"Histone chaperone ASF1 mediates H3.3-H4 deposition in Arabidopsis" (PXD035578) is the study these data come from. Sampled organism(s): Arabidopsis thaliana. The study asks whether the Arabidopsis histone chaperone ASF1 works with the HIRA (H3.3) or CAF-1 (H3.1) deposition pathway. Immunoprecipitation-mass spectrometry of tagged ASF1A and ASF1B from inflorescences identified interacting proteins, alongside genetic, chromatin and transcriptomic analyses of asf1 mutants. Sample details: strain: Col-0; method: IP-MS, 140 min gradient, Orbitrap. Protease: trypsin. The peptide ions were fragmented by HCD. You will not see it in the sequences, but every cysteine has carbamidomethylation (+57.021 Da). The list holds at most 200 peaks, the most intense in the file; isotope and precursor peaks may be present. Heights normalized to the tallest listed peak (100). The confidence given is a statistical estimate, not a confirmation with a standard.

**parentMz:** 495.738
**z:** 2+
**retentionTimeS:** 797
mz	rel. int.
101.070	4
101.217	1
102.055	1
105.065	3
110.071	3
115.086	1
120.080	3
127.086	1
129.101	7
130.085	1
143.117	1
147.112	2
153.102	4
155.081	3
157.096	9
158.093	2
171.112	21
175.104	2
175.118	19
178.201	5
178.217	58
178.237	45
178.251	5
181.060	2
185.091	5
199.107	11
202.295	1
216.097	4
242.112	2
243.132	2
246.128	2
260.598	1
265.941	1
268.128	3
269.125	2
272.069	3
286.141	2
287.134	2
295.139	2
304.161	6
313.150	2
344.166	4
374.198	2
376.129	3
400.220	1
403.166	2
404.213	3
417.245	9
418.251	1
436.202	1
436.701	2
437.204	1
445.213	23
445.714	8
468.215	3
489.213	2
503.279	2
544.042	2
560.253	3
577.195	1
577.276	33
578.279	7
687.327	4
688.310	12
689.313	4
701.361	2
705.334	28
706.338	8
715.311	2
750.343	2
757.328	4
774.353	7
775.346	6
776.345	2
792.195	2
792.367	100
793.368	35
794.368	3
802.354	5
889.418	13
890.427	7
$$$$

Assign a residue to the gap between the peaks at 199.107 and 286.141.
The step is 87.034; serine (S) has residue mass 87.032 and matches it.

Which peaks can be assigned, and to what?
imm(Q) 101.07
imm(E) 102.06
int PS-CO 157.10
y1-NH3 158.09
a2 171.11
y1 175.12
int PS 185.09
b2 199.11
int SQ 216.10
int LE 243.13
b3-H2O 268.13
b3 286.14
y2-NH3 287.13
int PSQ-H2O 295.14
y2 304.16
int PSQ 313.15
y5-H2O^2 344.17
int SQC 376.13
y3-NH3 400.22
int CLE 403.17
y3 417.25
y3 iso1 418.25
y7-NH3^2 436.70
y7-NH3^2 iso1 437.20
y7^2 445.21
y7^2 iso1 445.71
int SQCL 489.21
y4-NH3 560.25
y4 577.28
y4 iso1 578.28
y5-H2O 687.33
y5-NH3 688.31
y5-NH3 iso1 689.31
y5 705.33
y5 iso1 706.34
int PSQCLE 715.31
y6-H2O 774.35
y6-NH3 775.35
y6-NH3 iso1 776.35
y6 792.37
y6 iso1 793.37
y6 iso2 794.37
y7 889.42
y7 iso1 890.43

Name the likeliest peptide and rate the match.
TPSQCLER (confidence 99%)